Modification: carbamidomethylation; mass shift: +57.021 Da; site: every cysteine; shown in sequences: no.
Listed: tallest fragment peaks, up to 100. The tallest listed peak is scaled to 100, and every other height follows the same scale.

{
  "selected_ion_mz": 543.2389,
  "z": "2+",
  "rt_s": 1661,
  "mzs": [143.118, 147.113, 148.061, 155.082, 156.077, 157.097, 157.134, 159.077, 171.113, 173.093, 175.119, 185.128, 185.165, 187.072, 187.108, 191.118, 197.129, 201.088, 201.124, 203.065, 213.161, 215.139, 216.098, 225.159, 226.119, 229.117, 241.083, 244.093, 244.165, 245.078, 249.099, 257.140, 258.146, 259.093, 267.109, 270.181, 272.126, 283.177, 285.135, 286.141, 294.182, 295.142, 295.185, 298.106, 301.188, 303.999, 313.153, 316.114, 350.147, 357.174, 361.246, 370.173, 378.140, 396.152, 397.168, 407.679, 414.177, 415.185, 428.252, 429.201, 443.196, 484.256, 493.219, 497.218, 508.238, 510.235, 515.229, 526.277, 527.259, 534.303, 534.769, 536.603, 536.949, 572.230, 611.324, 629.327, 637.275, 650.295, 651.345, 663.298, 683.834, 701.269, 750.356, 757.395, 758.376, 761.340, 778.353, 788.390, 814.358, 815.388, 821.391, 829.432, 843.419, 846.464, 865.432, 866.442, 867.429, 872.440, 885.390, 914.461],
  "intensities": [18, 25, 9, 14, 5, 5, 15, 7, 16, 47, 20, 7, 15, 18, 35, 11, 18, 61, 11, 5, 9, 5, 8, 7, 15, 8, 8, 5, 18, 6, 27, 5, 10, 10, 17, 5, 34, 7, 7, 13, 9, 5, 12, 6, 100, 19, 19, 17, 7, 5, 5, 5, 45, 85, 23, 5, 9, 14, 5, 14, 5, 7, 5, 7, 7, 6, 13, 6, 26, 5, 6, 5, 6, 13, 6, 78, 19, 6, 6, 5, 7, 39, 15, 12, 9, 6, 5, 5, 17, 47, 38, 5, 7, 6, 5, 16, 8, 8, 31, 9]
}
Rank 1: AEALEMM(+15.99)M(+15.99)K [40%] / AEALEM(+15.99)M(+15.99)MK [30%] / AEALEM(+15.99)MM(+15.99)K [30%]
Precursor neutral mass: 1084.463 Da
Interpreted peaks (top candidate):
147.113 y1
572.230 y4
701.269 y5
814.358 y6
407.679 y6++
885.390 y7
443.196 y7++
201.088 b2
272.126 b3
637.275 y5-CH4SO
750.356 y6-CH4SO
821.391 y7-CH4SO
173.093 a2

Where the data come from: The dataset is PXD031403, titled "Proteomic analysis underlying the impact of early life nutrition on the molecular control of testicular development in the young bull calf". Material from Bos taurus was analysed. Recorded for this sample: material: testes parenchyma. The sample was digested using trypsin. Spectra from Q Exactive, fragmentation method HCD.